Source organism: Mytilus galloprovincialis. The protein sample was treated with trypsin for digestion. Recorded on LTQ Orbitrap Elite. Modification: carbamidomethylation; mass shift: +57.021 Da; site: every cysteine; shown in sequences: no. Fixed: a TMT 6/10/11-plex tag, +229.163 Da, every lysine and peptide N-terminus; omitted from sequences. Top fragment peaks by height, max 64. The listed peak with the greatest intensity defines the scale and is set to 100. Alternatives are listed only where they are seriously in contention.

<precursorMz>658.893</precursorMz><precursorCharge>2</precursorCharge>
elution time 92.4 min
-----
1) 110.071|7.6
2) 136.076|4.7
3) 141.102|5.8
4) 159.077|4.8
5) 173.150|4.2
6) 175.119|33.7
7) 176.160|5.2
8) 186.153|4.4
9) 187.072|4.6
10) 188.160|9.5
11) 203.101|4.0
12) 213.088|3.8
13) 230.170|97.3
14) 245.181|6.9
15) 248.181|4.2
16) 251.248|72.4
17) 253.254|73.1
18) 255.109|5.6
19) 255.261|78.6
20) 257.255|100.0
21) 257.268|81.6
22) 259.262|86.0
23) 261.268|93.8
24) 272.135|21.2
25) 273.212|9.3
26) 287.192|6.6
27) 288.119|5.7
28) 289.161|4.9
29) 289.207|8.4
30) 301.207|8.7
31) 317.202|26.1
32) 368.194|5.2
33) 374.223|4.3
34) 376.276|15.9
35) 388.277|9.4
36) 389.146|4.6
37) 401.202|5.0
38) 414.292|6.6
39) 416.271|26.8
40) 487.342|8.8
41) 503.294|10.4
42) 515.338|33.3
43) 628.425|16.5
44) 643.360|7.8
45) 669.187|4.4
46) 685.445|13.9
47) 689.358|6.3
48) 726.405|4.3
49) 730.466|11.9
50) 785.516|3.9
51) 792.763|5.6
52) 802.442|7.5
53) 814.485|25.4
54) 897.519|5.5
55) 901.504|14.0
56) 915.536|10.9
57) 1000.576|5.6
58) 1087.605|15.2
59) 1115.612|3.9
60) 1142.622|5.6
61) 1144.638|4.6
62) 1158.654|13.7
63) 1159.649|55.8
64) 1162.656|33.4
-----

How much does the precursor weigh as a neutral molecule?
1315.771 Da, found by subtracting 1.00728 from the m/z and multiplying the difference by 2.

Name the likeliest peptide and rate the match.
SVVIGETINR
Confidence: secure
Alternative assignments: n/a

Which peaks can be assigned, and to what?
175.119: y1; 230.170: whole tag; 272.135: y2-NH3; 288.119: int(GET); 289.161: y2; 289.207: a1; 317.202: b1; 388.277: a2; 401.202: int(IGET); 416.271: b2; 487.342: a3; 503.294: y4; 515.338: b3; 628.425: b4; 685.445: b5; 689.358: y6; 802.442: y7; 814.485: b6; 897.519: b7-H2O; 901.504: y8; 915.536: b7; 1000.576: y9

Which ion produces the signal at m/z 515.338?
The signal at m/z 515.338 is annotated b3: the first 3 residues (SVV), charge 1+.

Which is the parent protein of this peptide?
mRNA (guanine-N(7))-methyltransferase (MGAL_10B074667, A0A8B6EWS1), residues 92 to 101.